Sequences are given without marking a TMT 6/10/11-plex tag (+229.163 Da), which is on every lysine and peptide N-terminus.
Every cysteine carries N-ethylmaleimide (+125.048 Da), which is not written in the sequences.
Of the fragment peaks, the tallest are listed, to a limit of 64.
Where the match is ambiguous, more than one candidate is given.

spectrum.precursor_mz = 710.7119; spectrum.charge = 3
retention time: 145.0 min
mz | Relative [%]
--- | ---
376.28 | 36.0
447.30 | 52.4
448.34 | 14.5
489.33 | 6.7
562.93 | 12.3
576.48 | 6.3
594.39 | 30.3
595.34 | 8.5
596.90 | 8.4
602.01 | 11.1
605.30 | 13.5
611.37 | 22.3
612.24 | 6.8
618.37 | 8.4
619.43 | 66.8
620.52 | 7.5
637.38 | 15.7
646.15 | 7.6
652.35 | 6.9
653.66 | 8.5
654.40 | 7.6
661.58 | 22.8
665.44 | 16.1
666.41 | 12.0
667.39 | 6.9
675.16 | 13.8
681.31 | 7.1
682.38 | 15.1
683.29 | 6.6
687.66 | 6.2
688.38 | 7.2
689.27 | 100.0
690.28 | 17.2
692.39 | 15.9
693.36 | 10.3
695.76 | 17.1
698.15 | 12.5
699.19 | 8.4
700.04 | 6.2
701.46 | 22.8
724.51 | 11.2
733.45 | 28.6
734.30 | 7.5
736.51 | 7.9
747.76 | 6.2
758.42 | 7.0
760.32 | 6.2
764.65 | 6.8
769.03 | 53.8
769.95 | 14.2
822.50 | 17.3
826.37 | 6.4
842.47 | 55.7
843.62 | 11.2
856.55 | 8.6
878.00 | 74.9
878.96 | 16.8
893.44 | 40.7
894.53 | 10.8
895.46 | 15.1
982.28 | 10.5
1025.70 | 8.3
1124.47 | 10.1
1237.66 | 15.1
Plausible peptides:
1. NCPLIDNICAFAK - confident, 99%
Modified residues: only the fixed ones
Chemical formula: C90[13C]8H154N20[15N]2O26S2
Theoretical neutral mass: 2129.1055 Da
Error: +3.9 ppm
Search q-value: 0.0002
Neutral mass: 2129.114 Da
Residues whose order the peaks leave open: N1-L4, D6-N7
Ion assignments: b12++ = 878.00 | b8++ = 619.43 | b11++ = 842.47 | b10++ = 769.03 | y2 = 447.30 | y5 = 893.44 | y1 = 376.28 | y3 = 594.39 | b9++ = 733.45 | y4 = 665.44 | b5 = 895.46 | b8 = 1237.66 | y2 13C = 448.34 | y9++ = 675.16 | b7++ = 562.93 | b9-H2O++ = 724.51 | y5 13C = 894.53 | b7 = 1124.47 | y3 13C = 595.34 | y8++ = 618.37 | b3-NH3 = 652.35

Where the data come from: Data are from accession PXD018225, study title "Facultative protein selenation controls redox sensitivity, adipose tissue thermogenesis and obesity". The sample comes from Mus musculus. Digestion: trypsin. Instrument: LTQ Orbitrap Velos, CID. Low-resolution MS/MS; allow 0.5 m/z on fragment masses.